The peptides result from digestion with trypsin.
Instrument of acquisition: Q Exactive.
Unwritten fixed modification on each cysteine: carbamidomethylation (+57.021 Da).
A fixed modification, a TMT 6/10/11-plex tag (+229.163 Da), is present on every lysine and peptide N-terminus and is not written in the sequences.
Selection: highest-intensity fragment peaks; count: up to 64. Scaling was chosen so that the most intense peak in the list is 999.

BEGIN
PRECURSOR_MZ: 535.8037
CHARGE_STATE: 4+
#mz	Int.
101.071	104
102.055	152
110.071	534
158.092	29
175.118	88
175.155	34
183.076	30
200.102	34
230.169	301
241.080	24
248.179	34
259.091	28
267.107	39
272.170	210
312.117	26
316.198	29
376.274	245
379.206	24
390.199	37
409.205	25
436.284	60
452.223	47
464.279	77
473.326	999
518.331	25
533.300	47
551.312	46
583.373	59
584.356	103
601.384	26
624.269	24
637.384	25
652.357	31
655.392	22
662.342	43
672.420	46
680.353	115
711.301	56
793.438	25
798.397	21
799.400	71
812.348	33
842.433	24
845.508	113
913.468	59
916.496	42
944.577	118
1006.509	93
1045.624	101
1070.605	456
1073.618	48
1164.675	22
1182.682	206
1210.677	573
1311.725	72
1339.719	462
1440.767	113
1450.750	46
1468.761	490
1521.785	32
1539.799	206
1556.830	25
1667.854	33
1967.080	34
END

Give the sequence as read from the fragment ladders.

The precursor m/z of 535.8037 at charge 4+ translates to a neutral mass of 2139.186 Da.

The y-ion series, read from the C-terminus, with a start of 19.018 (water plus a proton):
y1 376.274: +357.256 = K(+229.16)
y2 473.326: +97.052 = P
y3 601.384: +128.058 = Q
y4 672.420: +71.036 = A
From the final y ion to the full peptide (MH+): 1467.77 = a stretch of undetermined residues

b series, N-terminal residue first, counted from a proton (1.007):
b? 845.508: +844.501 = a stretch of undetermined residues
b? 944.577: +99.069 = V
b? 1073.618: +129.041 = E
b? 1210.677: +137.059 = H
b? 1339.719: +129.042 = E
b? 1468.761: +129.042 = E
b? 1539.799: +71.038 = A
b? 1667.854: +128.055 = Q
(MH+ - H2O) less the final b ion: 454.33 = a gap consistent with K(+229.16) + P

Reading, N- to C-terminus: [844.501]VEHEEAQPK (unresolved stretches are given as masses).

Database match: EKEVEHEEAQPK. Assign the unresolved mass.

844.501 Da is (tmt)-EK(tmt)E, whose residues add up to 844.506.
Calculated mass 2139.178 Da; observed 2139.186 Da.

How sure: 90%
Peaks accounted for: 101.071 = imm. Q, 102.055 = imm. E, 110.071 = imm. H, 200.102 = internal-AQ, 230.169 = cleaved tag, 241.080 = internal-EE-H2O, 259.091 = internal-EE, 267.107 = internal-EH, 376.274 = y1, 464.279 = b4-NH3 2+, 473.326 = y2, 583.373 = y3-H2O, 584.356 = y3-NH3, 601.384 = y3, 655.392 = y4-NH3, 672.420 = y4, 845.508 = b3, 944.577 = b4, 1045.624 = a5, 1073.618 = b5, 1182.682 = a6, 1210.677 = b6, 1311.725 = a7, 1339.719 = b7, 1440.767 = a8, 1450.750 = b8-H2O, 1468.761 = b8, 1521.785 = b9-H2O, 1539.799 = b9, 1667.854 = b10